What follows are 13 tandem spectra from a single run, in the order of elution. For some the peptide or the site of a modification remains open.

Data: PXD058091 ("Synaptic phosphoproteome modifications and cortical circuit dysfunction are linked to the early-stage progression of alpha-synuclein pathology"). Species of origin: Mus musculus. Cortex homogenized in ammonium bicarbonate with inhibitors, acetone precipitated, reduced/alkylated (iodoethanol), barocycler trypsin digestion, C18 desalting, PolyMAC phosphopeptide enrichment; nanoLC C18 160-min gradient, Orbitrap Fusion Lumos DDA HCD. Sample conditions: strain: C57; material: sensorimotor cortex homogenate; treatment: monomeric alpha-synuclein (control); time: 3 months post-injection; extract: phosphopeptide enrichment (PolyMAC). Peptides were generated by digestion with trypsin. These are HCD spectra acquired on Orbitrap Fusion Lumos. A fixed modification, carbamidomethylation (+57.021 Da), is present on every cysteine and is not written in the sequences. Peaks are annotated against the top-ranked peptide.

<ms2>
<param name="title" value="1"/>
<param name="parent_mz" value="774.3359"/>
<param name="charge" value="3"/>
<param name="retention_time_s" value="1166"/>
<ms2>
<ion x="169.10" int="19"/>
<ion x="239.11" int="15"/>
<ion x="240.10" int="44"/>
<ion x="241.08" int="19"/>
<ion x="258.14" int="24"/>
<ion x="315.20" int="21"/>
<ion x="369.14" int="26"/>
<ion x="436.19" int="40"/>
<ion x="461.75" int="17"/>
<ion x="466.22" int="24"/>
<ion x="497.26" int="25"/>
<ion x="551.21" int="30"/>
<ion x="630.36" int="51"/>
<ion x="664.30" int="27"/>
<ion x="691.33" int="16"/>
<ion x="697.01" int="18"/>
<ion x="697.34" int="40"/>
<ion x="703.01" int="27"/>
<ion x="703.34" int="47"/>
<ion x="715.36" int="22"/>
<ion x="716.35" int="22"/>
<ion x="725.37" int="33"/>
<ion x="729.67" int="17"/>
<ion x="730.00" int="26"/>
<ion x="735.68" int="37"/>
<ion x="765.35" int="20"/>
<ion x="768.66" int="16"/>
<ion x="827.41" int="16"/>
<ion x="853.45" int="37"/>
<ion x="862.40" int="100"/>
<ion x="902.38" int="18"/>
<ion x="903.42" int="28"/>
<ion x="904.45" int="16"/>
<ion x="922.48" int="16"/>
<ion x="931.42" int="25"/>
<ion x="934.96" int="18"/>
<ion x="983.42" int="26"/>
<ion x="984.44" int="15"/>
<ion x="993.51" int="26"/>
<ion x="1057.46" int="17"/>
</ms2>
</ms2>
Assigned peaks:
436.19,y3
551.21,y4
664.30,y5
765.35,y6
862.40,y7
258.14,y2-H2O
931.42,y8-H3PO4
466.22,y8-H3PO4++
239.11,b2-H2O
240.10,b2-NH3
369.14,b3-NH3
853.45,b7-NH3
768.66,parent-NH3+++
169.10,internal AP
Suggested sequence: QQEVTRKSAPS(ph)S(ph)PTLDCEK, probability 60% / QQEVTRKS(ph)APSS(ph)PTLDCEK, probability 25% / anything else, probability 15%
Same sequence; the site is what is uncertain.
Species: Mus musculus

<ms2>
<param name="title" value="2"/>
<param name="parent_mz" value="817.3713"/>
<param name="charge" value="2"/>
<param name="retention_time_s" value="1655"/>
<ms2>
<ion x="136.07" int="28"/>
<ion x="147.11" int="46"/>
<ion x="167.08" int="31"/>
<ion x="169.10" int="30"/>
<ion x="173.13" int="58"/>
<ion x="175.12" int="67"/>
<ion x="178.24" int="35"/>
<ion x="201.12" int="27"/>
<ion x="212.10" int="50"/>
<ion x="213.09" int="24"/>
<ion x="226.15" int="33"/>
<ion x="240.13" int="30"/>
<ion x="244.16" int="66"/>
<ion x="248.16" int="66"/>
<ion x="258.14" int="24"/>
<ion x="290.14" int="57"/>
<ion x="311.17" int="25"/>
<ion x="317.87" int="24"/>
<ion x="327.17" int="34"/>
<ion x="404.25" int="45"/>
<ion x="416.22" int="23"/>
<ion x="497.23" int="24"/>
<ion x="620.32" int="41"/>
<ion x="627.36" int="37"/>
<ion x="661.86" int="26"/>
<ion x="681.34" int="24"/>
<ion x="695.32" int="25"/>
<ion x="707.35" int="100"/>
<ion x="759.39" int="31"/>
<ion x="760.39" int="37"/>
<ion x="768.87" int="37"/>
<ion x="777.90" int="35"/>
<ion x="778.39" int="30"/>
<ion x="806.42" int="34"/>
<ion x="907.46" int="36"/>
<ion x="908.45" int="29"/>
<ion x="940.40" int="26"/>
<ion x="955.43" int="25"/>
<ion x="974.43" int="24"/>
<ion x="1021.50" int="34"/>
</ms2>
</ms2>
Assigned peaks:
147.11,y1
248.16,y2
404.25,y4
620.32,y6
707.35,y7
806.42,y8
907.46,y9
1021.50,y10
201.12,b2
327.17,b4-H3PO4
173.13,a2
Suggested sequence: SLS(ph)GSTNTVSSEGVTK, probability 55% / SLSGS(ph)TNTVSSEGVTK, probability 30% / S(ph)LSGSTNTVSSEGVTK, probability 5%
Same sequence; the site is what is uncertain.
Species: Mus musculus

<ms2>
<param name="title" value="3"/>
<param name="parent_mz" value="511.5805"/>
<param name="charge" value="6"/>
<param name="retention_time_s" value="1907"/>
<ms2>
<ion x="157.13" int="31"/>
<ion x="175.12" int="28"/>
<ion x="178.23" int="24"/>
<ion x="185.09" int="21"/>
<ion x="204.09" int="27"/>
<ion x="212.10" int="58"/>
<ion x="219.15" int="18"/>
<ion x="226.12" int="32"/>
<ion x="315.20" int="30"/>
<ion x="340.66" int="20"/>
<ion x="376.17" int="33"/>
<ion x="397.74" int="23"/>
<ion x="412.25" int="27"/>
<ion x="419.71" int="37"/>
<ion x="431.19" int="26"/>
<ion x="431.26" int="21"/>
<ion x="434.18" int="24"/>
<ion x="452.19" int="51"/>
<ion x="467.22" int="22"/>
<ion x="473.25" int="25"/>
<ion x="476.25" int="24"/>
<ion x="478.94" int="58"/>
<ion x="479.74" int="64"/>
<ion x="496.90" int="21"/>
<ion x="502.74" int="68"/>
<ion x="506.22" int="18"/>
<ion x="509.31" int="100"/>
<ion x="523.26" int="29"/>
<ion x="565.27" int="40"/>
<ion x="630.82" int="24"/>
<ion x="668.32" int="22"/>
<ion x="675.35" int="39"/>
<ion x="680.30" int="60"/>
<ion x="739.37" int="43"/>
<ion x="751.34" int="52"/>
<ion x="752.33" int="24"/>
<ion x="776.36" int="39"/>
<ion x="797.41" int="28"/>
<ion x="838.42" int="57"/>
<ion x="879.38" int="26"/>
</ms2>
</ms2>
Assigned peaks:
315.20,y3
412.25,y4
509.31,y5
479.74,y9++
523.26,y10++
452.19,b4
565.27,b5
680.30,b6
340.66,b6++
751.34,b7
376.17,b7++
879.38,b8
434.18,b4-H2O
431.19,b8-H2O++
752.33,b15-NH3++
185.09,internal PS
212.10,internal PN
Suggested sequence: EHANIDAQSGSQAPNPSTTISPGKS(ph)PPPAK, probability 70% / EHANIDAQSGSQAPNPSTTIS(ph)PGKSPPPAK, probability 10% / anything else, probability 20%
Same sequence; the site is what is uncertain.

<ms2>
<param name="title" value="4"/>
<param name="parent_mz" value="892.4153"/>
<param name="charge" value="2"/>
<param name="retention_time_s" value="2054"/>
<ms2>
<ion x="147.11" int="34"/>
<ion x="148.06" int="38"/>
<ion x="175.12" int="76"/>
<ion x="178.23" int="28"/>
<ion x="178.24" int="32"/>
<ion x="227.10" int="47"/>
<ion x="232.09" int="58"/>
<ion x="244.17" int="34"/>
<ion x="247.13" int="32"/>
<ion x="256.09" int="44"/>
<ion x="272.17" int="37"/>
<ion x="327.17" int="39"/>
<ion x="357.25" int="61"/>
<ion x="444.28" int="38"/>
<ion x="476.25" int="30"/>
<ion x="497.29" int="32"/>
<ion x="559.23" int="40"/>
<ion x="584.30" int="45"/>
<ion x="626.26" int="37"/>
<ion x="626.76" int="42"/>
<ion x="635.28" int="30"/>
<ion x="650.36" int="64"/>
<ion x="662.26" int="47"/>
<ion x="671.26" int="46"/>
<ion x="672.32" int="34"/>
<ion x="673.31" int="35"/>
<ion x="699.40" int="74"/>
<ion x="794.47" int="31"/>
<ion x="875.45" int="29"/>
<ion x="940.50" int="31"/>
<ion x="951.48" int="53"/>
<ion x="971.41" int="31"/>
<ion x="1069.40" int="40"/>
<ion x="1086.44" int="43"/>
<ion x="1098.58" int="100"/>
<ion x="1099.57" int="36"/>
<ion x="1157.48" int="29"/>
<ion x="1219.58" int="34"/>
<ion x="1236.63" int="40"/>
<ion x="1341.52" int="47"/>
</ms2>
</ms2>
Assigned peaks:
147.11,y1
357.25,y3
444.28,y4
699.40,y7
1098.58,y11
232.09,b3
584.30,y12-H2O++
327.17,b4-H2O
Suggested sequence: SGSLS(ph)SSPSNTPSASPLK, probability 45% / SGSLSSS(ph)PSNTPSASPLK, probability 35% / SGSLSS(ph)SPSNTPSASPLK, probability 10%
Same sequence; the site is what is uncertain.
Species: Mus musculus

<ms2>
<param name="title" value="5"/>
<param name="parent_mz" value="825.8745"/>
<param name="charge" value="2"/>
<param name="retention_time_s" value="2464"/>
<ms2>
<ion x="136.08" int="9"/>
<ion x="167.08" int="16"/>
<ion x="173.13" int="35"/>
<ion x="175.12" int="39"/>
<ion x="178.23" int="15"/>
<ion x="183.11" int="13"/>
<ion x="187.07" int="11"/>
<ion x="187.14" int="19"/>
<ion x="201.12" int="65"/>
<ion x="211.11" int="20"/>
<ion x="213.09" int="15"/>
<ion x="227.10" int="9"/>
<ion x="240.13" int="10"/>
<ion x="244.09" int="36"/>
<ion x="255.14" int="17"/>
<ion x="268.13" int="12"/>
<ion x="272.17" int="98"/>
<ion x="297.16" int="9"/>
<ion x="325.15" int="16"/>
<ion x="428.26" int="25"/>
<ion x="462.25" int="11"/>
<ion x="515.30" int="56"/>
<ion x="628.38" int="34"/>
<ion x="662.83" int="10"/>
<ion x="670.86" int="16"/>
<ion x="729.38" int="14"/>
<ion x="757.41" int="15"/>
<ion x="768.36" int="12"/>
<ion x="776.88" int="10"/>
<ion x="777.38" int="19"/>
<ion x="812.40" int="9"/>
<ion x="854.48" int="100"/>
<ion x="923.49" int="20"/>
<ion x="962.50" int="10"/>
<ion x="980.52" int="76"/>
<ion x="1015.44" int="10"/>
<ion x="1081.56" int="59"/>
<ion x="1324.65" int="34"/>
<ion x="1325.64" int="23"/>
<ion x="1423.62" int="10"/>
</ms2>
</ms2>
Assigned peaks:
175.12,y1
272.17,y2
428.26,y4
515.30,y5
628.38,y6
854.48,y8
255.14,y2-NH3
923.49,y9-H3PO4
462.25,y9-H3PO4++
980.52,y10-H3PO4
1081.56,y11-H3PO4
1324.65,y14-H3PO4
662.83,y14-H3PO4++
211.11,b2-H2O
268.13,b3-H2O
325.15,b4-H2O
201.12,a2
776.88,parent-H3PO4++
187.07,internal GE
227.10,internal PE
244.09,internal GGE
Suggested sequence: EVGGETGS(ph)PELSGVPR, probability 99%
Error: +2.8 ppm
Share of listed intensity explained: 73%
Cleavages seen: 6 of 15
Species: Mus musculus

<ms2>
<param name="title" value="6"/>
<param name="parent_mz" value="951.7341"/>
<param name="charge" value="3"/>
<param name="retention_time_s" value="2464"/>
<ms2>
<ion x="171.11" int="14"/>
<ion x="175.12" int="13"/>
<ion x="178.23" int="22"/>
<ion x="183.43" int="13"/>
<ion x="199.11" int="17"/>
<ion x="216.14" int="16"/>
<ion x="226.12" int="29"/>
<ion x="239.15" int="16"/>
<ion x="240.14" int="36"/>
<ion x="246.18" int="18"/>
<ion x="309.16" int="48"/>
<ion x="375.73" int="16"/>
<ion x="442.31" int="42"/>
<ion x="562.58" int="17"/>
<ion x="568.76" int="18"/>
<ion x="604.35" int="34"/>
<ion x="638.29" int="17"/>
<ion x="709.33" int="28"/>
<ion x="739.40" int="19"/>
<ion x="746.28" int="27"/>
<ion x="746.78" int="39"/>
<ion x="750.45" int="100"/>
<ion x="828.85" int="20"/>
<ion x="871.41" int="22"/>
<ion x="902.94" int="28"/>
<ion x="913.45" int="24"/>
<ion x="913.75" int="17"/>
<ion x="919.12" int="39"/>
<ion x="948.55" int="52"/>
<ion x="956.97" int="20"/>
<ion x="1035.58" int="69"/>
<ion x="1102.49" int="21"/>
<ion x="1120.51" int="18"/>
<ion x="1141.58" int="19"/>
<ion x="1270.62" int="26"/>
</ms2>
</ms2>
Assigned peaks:
246.18,y2
442.31,y4
750.45,y7
375.73,y7++
948.55,y9
1035.58,y10
239.15,b2-H2O
240.14,b2-NH3
309.16,internal PPN
604.35,internal PPNPVV
Suggested sequence: QKSNS(ph)QCDS(ph)HDEEISPTPPNPVVK, probability 20% / QKS(ph)NSQCDS(ph)HDEEISPTPPNPVVK, probability 15% / QKS(ph)NS(ph)QCDSHDEEISPTPPNPVVK, probability 15% / anything else, probability 50%
Same sequence; the site is what is uncertain.

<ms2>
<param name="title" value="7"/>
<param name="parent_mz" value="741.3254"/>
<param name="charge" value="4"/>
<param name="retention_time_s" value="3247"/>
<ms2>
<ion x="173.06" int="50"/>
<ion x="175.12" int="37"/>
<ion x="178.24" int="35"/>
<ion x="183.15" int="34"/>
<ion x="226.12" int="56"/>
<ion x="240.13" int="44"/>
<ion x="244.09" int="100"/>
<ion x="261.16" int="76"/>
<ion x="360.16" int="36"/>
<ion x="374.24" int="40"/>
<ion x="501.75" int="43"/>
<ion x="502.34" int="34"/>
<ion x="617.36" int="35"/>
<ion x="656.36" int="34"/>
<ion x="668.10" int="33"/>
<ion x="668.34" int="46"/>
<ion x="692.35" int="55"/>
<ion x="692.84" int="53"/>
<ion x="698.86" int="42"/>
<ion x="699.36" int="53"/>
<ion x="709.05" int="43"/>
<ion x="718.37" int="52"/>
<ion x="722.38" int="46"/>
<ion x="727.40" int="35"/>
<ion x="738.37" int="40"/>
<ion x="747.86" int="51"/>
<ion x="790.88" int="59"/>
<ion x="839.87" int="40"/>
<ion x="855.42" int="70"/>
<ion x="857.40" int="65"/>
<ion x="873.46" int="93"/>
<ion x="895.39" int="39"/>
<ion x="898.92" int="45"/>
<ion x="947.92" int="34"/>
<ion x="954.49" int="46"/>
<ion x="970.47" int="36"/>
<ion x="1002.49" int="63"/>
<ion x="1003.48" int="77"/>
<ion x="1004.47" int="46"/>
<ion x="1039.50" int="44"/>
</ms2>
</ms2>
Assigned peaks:
261.16,y3
374.24,y4
502.34,y5
617.36,y6
747.86,y13++
173.06,b2
244.09,b3
857.40,b9
970.47,b10
698.86,y13-H3PO4++
839.87,y15-H3PO4++
947.92,y17-H3PO4++
1039.50,b11-H2O
699.36,y13-H3PO4++ isotope
Suggested sequence: GDAAGDKLELSEDS(ph)PNS(ph)EQELDKIGGK, probability 85% / anything else, probability 15%
Error: +6.6 ppm
Share of listed intensity explained: 36%
Cleavages seen: 9 of 26

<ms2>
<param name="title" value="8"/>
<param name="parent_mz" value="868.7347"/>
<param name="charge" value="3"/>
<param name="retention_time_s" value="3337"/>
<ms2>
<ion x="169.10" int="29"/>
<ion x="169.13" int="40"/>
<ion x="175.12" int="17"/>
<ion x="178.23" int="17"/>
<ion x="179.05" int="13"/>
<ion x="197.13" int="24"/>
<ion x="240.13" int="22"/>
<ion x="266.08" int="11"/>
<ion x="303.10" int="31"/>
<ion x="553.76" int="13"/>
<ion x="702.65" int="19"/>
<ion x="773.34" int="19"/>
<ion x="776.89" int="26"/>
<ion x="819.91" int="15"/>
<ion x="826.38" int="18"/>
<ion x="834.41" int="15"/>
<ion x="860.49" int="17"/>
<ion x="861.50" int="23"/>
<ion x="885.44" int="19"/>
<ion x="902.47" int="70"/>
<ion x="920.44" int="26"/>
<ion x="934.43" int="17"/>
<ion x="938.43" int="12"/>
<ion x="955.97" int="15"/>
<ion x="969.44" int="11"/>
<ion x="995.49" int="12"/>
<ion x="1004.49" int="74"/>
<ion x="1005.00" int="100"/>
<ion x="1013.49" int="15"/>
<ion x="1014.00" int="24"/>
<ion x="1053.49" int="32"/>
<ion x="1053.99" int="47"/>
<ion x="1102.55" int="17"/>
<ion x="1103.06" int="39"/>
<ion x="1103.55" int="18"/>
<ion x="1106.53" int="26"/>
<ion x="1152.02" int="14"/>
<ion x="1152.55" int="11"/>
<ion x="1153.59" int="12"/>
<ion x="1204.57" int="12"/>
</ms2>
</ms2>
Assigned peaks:
175.12,y1
902.47,y9
969.44,y19++
1053.49,y21++
303.10,b2
885.44,y9-NH3
1153.59,y12-H3PO4
776.89,y16-H3PO4++
834.41,y17-H3PO4++
920.44,y19-H3PO4++
955.97,y20-H3PO4++
1004.49,y21-H3PO4++
1102.55,y23-H3PO4++
240.13,internal PAA
1005.00,y21-H3PO4++ isotope
1053.99,y21++ isotope
1103.06,y23-H3PO4++ isotope
Suggested sequence: (ac)-MEPVPAATDGGERPAT(ph)PSGLSASQR, probability 90%
Error: +5.2 ppm
Share of listed intensity explained: 58%
Cleavages seen: 5 of 24
Species: Mus musculus

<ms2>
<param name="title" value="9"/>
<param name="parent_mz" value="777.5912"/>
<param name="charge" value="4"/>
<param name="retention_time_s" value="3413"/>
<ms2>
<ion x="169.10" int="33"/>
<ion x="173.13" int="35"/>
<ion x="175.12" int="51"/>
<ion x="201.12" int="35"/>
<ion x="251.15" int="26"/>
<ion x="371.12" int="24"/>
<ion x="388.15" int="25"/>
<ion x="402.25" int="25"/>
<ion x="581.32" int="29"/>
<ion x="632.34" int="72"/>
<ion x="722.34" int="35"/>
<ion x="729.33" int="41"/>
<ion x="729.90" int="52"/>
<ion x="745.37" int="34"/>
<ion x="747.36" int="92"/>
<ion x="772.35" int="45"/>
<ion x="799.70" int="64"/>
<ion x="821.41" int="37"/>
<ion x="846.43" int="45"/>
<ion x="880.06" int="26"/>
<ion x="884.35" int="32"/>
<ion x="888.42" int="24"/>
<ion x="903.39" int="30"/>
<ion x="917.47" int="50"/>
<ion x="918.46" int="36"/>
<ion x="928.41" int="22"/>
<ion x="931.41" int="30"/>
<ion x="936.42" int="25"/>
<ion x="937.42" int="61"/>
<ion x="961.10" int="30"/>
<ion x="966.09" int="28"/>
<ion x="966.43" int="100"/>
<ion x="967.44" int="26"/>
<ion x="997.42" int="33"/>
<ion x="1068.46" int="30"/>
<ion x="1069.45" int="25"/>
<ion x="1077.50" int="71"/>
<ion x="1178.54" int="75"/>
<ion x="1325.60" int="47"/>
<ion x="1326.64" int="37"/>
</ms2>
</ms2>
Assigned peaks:
175.12,y1
402.25,y3
632.34,y5
747.36,y6
846.43,y7
917.47,y8
1077.50,y9
1178.54,y10
1325.60,y11
201.12,b2
173.13,a2
Suggested sequence: ISTAS(ph)GDGRHYCYPHFTCAVDTENIR, probability 45% / IST(ph)ASGDGRHYCYPHFTCAVDTENIR, probability 25% / ISTASGDGRHY(ph)CYPHFTCAVDTENIR, probability 10% / ISTASGDGRHYCY(ph)PHFTCAVDTENIR, probability 5% / anything else, probability 15%
Same sequence; the site is what is uncertain.
Species: Mus musculus

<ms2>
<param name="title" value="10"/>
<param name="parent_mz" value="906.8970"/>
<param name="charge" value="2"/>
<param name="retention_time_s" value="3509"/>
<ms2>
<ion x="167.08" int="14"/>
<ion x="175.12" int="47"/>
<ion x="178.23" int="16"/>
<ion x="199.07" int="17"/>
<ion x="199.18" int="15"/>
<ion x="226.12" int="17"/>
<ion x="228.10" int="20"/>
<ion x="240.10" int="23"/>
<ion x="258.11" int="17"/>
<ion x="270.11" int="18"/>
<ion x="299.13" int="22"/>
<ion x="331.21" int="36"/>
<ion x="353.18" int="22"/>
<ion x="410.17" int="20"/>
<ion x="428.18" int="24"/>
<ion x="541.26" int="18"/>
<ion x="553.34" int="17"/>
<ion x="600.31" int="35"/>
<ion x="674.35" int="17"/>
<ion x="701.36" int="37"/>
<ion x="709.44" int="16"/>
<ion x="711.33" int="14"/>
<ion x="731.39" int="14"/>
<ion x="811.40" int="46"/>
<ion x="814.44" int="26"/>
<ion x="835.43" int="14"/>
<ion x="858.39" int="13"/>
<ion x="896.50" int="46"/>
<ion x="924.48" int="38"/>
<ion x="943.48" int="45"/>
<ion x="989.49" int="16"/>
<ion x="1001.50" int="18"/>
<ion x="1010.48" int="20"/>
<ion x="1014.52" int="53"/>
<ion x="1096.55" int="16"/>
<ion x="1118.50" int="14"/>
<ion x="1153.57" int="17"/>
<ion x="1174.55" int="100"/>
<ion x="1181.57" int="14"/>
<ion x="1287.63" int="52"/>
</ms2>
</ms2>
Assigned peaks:
175.12,y1
331.21,y3
600.31,y6
701.36,y7
814.44,y8
943.48,y9
1014.52,y10
1174.55,y11
1287.63,y12
228.10,b3-H3PO4
299.13,b4-H3PO4
428.18,b5-H3PO4
541.26,b6-H3PO4
270.11,internal GPD
Suggested sequence: TGS(ph)AELCAEITGPDGVR, probability 75% / T(ph)GSAELCAEITGPDGVR, probability 20%
Same sequence; the site is what is uncertain.
Species: Mus musculus

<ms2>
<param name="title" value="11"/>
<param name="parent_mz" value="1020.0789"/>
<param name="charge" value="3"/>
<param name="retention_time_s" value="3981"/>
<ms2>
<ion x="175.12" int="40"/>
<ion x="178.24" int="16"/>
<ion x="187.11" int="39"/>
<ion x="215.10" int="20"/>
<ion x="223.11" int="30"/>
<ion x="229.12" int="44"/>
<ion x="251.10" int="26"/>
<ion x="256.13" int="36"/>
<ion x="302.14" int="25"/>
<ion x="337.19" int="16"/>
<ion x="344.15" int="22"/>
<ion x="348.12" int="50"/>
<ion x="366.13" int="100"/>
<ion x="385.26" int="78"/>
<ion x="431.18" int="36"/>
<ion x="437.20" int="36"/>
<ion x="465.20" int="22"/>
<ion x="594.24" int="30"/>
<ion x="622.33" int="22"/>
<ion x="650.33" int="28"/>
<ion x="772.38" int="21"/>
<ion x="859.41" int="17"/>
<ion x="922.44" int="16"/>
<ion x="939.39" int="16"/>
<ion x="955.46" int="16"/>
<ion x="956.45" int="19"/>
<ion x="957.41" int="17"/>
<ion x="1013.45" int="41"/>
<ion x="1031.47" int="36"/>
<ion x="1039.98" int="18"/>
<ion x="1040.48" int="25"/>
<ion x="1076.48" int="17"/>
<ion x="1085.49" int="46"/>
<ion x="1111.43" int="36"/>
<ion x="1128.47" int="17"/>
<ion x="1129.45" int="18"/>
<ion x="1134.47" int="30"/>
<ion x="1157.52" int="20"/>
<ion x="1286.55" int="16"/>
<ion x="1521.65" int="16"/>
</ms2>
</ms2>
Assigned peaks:
175.12,y1
385.26,y3
251.10,b2
366.13,b3
465.20,b4
594.24,b5
772.38,y7-H3PO4
859.41,y8-H3PO4
939.39,y8-H2O
1031.47,y10-H3PO4
1111.43,y10-H2O
1134.47,y22-H3PO4++
348.12,b3-H2O
223.11,a2
437.20,a4
187.11,internal SV
215.10,internal DV
229.12,internal VE
256.13,internal PAS
302.14,internal SDV
344.15,internal DVE
431.18,internal SDVE
Suggested sequence: YSDVEVPASVTGHSFAS(ph)DGDSGTCS(ph)PLR, probability 55% / YSDVEVPASVTGHS(ph)FASDGDSGTCS(ph)PLR, probability 10% / YSDVEVPASVTGHSFAS(ph)DGDSGT(ph)CSPLR, probability 10% / YSDVEVPAS(ph)VTGHSFASDGDSGTCS(ph)PLR, probability 5% / anything else, probability 20%
Same sequence; the site is what is uncertain.

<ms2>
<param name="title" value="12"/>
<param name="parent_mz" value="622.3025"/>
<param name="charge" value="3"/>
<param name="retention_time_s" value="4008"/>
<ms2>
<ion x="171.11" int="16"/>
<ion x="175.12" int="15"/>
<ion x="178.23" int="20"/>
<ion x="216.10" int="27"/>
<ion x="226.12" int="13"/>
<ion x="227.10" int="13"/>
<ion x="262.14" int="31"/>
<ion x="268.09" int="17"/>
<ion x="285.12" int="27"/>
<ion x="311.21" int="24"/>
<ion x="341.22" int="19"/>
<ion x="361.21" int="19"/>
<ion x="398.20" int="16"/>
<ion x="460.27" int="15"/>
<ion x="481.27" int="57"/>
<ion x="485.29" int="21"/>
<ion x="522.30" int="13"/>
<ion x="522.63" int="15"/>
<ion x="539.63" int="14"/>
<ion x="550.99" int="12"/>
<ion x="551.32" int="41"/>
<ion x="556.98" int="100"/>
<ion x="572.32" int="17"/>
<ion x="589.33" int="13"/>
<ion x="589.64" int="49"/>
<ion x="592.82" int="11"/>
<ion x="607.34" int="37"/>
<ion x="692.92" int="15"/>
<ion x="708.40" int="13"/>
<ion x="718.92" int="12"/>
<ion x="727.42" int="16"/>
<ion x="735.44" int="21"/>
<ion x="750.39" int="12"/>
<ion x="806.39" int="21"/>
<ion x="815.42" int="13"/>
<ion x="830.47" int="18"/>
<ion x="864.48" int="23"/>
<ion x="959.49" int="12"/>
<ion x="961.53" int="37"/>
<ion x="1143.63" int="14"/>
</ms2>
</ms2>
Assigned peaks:
262.14,y2
361.21,y3
460.27,y4
607.34,y5
735.44,y6
864.48,y7
961.53,y8
481.27,y8++
216.10,b2
572.32,y10-H3PO4++
692.92,y12-H3PO4++
285.12,b3-H3PO4
398.20,b4-H3PO4
589.64,parent-H3PO4+++
227.10,internal PE
Suggested sequence: SQS(ph)LKS(ph)IPEKFVVDK, probability 80% / S(ph)QSLKS(ph)IPEKFVVDK, probability 20%
Same sequence; the site is what is uncertain.
Species: Mus musculus

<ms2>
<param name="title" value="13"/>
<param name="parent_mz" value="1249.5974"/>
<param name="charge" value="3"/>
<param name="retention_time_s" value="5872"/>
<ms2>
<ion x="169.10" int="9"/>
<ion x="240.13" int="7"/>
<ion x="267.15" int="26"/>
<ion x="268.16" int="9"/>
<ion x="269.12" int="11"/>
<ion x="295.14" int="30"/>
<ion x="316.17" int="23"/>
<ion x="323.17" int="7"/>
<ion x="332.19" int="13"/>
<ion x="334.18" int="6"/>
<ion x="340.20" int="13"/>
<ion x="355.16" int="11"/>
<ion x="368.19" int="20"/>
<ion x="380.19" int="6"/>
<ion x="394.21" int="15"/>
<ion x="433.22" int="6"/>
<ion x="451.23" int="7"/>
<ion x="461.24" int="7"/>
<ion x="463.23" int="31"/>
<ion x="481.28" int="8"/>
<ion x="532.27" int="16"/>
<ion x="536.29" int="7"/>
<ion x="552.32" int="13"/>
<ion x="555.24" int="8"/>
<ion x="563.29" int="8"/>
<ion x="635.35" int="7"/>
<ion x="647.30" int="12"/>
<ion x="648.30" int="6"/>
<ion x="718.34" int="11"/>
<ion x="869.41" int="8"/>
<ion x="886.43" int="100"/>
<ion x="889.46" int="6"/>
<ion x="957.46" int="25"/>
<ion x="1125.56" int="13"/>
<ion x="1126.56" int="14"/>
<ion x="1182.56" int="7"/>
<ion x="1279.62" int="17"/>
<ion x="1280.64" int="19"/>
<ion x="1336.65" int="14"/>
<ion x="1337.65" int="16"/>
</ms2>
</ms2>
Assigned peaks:
332.19,y3
461.24,y4
532.27,y5
647.30,y6
718.34,y7
886.43,y9
957.46,y10
1125.56,y12
1279.62,y14
1336.65,y15
295.14,b2
394.21,b3
463.23,b4-H2O
267.15,a2
169.10,internal PA
240.13,internal PAA
269.12,internal PGN
316.17,internal FVS-H2O
323.17,internal PGPA
334.18,internal FVS
355.16,internal PAAD
368.19,internal VPGN
481.28,internal PGNVL
552.32,internal PGNVLA
555.24,internal PAADAE
1126.56,y12 isotope
1280.64,y14 isotope
1337.65,y15 isotope
Suggested sequence: FFVSVPGNVLATLNGSVLDS(ph)PSEGPGPAAPAADAEGQK, probability 60% / FFVSVPGNVLATLNGS(ph)VLDSPSEGPGPAAPAADAEGQK, probability 10% / FFVS(ph)VPGNVLATLNGSVLDSPSEGPGPAAPAADAEGQK, probability 5% / FFVSVPGNVLATLNGSVLDSPS(ph)EGPGPAAPAADAEGQK, probability 5% / anything else, probability 20%
Same sequence; the site is what is uncertain.